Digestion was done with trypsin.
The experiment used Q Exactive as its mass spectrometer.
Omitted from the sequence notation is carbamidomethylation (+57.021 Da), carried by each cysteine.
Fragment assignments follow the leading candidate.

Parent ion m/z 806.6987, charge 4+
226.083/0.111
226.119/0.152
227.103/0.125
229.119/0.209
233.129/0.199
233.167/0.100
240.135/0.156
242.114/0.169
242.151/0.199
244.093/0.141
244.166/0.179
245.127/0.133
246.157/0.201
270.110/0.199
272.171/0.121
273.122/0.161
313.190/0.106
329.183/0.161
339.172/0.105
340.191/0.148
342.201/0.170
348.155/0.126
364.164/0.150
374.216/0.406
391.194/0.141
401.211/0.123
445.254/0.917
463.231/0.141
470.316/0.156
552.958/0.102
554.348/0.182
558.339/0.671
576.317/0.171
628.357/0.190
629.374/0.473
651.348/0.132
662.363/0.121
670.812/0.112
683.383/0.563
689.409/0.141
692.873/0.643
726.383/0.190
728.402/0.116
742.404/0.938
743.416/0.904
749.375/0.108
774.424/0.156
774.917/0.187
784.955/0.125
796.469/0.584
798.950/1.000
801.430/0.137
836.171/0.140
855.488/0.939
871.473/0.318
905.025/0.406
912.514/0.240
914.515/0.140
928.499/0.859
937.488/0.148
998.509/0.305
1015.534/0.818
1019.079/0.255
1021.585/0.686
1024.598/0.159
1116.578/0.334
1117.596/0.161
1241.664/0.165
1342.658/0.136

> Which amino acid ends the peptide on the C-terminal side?
R = arginine.

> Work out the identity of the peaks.
y2+ (246.157), y3+ (374.216), y4+ (445.254), y5+ (558.339), y6+ (629.374), y7+ (743.416), y8+ (871.473), y9+ (928.499), y10+ (1015.534), y11+ (1116.578), b5+ (554.348), b6+ (683.383), b6++ (342.201), b7+ (796.469), b10+ (1021.585), b12++ (628.357), b13++ (692.873), b14++ (742.404), b15++ (798.950), b16++ (855.488), b17++ (905.025), b19++ (1019.079), y7-NH3+ (726.383), y10-NH3+ (998.509), int(PGA) (226.119), int(EV) (229.119), int(SGQ) (273.122), int(LAQ) (313.190), int(ELP) (340.191), int(PHE) (364.164), int(PHEV) (463.231), int(PHEVL) (576.317)

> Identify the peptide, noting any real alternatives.
  RVIGQELPGAPHEVLLVLDATSGQNALAQAR [0.99]